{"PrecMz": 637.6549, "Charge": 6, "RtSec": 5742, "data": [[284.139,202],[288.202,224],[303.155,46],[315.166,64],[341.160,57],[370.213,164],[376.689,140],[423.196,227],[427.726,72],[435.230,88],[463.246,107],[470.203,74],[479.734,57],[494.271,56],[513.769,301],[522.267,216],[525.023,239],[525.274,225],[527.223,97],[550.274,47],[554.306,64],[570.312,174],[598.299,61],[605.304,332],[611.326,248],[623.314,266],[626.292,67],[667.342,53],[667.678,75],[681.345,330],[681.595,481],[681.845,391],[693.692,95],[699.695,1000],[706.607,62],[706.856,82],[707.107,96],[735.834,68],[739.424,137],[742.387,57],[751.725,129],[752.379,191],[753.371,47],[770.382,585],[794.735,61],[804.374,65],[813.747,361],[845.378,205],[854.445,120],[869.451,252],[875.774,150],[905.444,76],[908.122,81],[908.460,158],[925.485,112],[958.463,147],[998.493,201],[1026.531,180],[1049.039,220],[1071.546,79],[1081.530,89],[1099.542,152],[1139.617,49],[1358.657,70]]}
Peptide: HGLDVTFVETPWGEGVPADRFEEILTADKGHEIR, probability 0.99
Modified residues: none | Theoretical neutral mass: 3819.8857 Da | Mass error: +0.0 ppm | Intensity explained: 72% | Cleavages seen: 21 of 33
Peak labels: 699.695 (y18³⁺) | 770.382 (b7) | 813.747 (y22³⁺) | 605.304 (b6-H2O) | 513.769 (y9²⁺) | 623.314 (b6) | 869.451 (b8) | 611.326 (y5) | 423.196 (b4) | 288.202 (y2) | 1049.039 (y18²⁺) | 522.267 (b5) | 284.139 (int PW) | 998.493 (b9) | 1026.531 (y9) | 570.312 (y10²⁺) | 370.213 (y6²⁺) | 908.460 (y8-NH3) | 1099.542 (b10) | 875.774 (y23³⁺) | 376.689 (b7-H2O²⁺) | 739.424 (y6) | 751.725 (y20³⁺) | 854.445 (y7) | 925.485 (y8) | 463.246 (y8²⁺) | 527.223 (int PWGEG) | 1081.530 (b10-H2O) | 435.230 (b8²⁺) | 908.122 (y24³⁺) | 1071.546 (a10) | 667.678 (y17³⁺ 13C) | 470.203 (int PWGE) | 427.726 (y7²⁺) | 626.292 (int PWGEGV) | 804.374 (b15-H2O²⁺) | 554.306 (y4) | 315.166 (int ADK) | 794.735 (y21³⁺) | 341.160 (int PWG) | 742.387 (a7) | 494.271 (a5) | 667.342 (y17³⁺) | 1139.617 (y10) | 550.274 (b10²⁺) | 303.155 (b6-H2O²⁺)

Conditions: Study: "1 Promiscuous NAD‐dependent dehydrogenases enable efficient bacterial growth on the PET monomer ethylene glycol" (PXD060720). The specimen is from Paracoccus denitrificans SD1. The study asks which enzymes let Paracoccus denitrificans grow on the PET monomer ethylene glycol. Label-free whole-cell proteomics compared cells grown on ethylene glycol with cells grown on glyoxylate, and also profiled laboratory-evolved strains grown on ethylene glycol. Experimental condition: material: cells. Proteins were proteolysed with trypsin. Data were collected with HCD fragmentation on Orbitrap Exploris 480.